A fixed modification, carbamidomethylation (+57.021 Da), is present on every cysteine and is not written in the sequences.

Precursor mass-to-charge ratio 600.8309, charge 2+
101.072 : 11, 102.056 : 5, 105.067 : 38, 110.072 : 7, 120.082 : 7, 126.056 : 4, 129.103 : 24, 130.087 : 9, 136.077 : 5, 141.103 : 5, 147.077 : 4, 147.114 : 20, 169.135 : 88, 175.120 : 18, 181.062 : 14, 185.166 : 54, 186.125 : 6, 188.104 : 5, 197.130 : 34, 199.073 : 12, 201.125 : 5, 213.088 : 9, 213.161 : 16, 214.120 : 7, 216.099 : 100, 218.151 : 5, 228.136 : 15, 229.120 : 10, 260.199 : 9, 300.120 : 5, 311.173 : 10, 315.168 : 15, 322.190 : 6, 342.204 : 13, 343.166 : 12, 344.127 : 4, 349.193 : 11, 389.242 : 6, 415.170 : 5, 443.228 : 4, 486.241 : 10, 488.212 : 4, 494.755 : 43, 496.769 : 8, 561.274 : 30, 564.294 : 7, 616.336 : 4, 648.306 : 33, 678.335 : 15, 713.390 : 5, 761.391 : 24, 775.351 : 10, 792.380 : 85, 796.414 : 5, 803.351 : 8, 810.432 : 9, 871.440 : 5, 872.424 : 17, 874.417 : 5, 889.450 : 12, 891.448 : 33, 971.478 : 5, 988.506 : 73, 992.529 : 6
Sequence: LVPVNNNQFR
Chance of being right: 99%
Molecular formula: C53H85N17O15
Monoisotopic mass: 1199.6411 Da
Error: +5.1 ppm
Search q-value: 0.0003
Source protein: AB hydrolase-1 domain-containing protein (CAALFM_C600250WA, A0A1D8PPA2)
Position in protein: 245-254
Protein's organism: Candida albicans
Order taken from the database: L1-V2, N7-Q8
Peaks accounted for:
- y1, 175.12
- y2, 322.19
- y4, 564.29
- y5, 678.34
- y6, 792.38
- y7, 891.45
- y8, 988.51
- y8++, 494.76
- b2, 213.16
- y6-NH3, 775.35
- y7-NH3, 874.42
- y8-NH3, 971.48
- y8-NH3++, 486.24
- a2, 185.17
- PVN internal, 311.17
- imm(Q), 101.07
- imm(F), 120.08

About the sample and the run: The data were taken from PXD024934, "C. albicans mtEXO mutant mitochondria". The sample originates from Candida albicans. Isolated mitochondria; filter-aided sample preparation with trypsin digestion on 30 kDa spin filters; LC-MS/MS on an LTQ Orbitrap Elite. Recorded for this sample: material: isolated mitochondria; extract: FASP trypsin digest. Digestion: trypsin. Instrument: LTQ Orbitrap Elite (fragmentation by HCD).